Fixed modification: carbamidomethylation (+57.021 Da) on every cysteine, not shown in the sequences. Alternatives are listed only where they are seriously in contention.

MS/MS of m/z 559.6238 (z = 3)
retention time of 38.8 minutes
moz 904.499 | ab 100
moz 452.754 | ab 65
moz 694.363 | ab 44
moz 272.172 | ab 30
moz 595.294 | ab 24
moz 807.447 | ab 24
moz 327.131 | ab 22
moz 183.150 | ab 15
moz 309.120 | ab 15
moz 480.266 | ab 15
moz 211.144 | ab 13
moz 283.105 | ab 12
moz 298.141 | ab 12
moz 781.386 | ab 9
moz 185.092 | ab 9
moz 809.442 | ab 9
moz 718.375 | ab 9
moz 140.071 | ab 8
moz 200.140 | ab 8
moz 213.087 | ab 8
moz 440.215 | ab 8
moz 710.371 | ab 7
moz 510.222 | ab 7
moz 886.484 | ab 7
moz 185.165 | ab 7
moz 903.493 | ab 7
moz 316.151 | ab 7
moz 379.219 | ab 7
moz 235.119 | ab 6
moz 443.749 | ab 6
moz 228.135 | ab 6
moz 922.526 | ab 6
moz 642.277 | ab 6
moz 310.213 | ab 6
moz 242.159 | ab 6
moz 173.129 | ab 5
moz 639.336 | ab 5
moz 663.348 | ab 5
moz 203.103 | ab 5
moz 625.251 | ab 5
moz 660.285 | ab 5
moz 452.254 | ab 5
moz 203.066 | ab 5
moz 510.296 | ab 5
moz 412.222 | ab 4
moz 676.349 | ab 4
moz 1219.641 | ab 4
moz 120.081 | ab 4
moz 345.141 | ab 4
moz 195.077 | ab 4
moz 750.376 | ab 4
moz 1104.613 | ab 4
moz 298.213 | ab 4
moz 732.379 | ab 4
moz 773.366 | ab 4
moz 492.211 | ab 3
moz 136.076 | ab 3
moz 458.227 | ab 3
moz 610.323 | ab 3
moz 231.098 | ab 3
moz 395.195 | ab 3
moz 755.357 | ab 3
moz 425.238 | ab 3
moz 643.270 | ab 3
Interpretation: ETNLDSLPLVDTHSK(+8.01)
Confidence: almost certain, 99%
Mods: a heavy SILAC label on K15 | Chemical formula: C65[13C]6H117N17[15N]2O27 | Calculated mass: 1675.8508 Da | Error: -0.7 ppm | Explained intensity: 70% | Cleavages seen: 12 of 14 | Protein: Vimentin (VIM, P08670) | Residues: 425-439
What each peak is: internal-LP-CO = 183.150 | internal-NL-CO = 200.140 | internal-DS = 203.066 | a2 = 203.103 | internal-LP = 211.144 | b2-H2O = 213.087 | internal-NL = 228.135 | b2 = 231.098 | y2 = 242.159 | internal-LDS-H2O = 298.141 | internal-PLV = 310.213 | internal-LDS = 316.151 | b3-H2O = 327.131 | b3 = 345.141 | y3 = 379.219 | internal-PLVD = 425.238 | b4-H2O = 440.215 | y8-H2O 2+ = 443.749 | y8 2+ = 452.754 | b4 = 458.227 | y4 = 480.266 | y5 = 595.294 | y11 2+ = 610.323 | b6-H2O = 642.277 | b6 = 660.285 | internal-PLVDTH = 663.348 | y6-H2O = 676.349 | y6 = 694.363 | b7-H2O = 755.357 | b7 = 773.366 | y7 = 807.447 | y8-H2O = 886.484 | y8 = 904.499 | y10 = 1104.613 | y11 = 1219.641

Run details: The biological source of the sample is Homo sapiens. The study asks how the stress granule nucleator G3BP1 partitions mRNAs and proteins under arsenite-induced oxidative stress in prostate cancer PC-3 cells. For proteomics, APEX proximity labelling compared heavy SILAC cells expressing APEX-G3BP1 with light SILAC cells expressing empty APEX vector, with or without arsenite. Biotinylated proteins were pulled down with streptavidin and the light and heavy samples were mixed per run. Sample conditions: strain: PC-3; material: cells; extract: streptavidin pull-down of APEX-biotinylated proteins; silac mix: light empty-vector APEX control and heavy APEX-G3BP1. The proteins were cleaved with trypsin. The mass spectrometer used was Orbitrap Fusion Lumos, with HCD as the fragmentation method.